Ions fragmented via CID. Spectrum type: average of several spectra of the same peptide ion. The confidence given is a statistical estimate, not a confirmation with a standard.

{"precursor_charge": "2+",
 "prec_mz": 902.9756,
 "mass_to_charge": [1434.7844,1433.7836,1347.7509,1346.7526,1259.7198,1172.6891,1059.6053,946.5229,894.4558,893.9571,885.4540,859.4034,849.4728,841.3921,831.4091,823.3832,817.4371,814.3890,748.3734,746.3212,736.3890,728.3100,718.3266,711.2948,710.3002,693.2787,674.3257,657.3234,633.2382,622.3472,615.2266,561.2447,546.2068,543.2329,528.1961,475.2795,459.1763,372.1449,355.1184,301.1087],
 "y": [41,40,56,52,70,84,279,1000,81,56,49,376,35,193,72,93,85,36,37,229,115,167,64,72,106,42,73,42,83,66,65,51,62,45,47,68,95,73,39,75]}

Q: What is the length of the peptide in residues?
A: Number of residues: 18.

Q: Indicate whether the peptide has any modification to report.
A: No modifications to list.

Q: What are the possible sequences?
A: GQDASSSLLPINFSGLAK, secure, 99%

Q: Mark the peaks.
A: 301.11 is b3, 355.12 is b4-NH3, 372.14 is b4, 459.18 is b5, 475.28 is y5, 528.20 is b6-H2O, 546.21 is b6, 615.23 is b7-H2O, 622.35 is y6, 633.24 is b7, 718.33 is a8, 728.31 is b8-H2O, 736.39 is y7, 746.32 is b8, 831.41 is a9, 841.39 is b9-H2O, 849.47 is y8, 859.40 is b9, 893.96 is precursor-H2O++, 894.46 is precursor-NH3++, 946.52 is y9, 1059.61 is y10, 1172.69 is y11, 1259.72 is y12, 1346.75 is y13, 1347.75 is y13 13C, 1433.78 is y14, 1434.78 is y14 13C

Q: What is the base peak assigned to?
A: The ion y9 accounts for m/z 946.5229: the last 9 residues (PINFSGLAK), charge 1+.

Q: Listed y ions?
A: y5, y6, y7, y8, y9, y10, y11, y12, y13 and y14.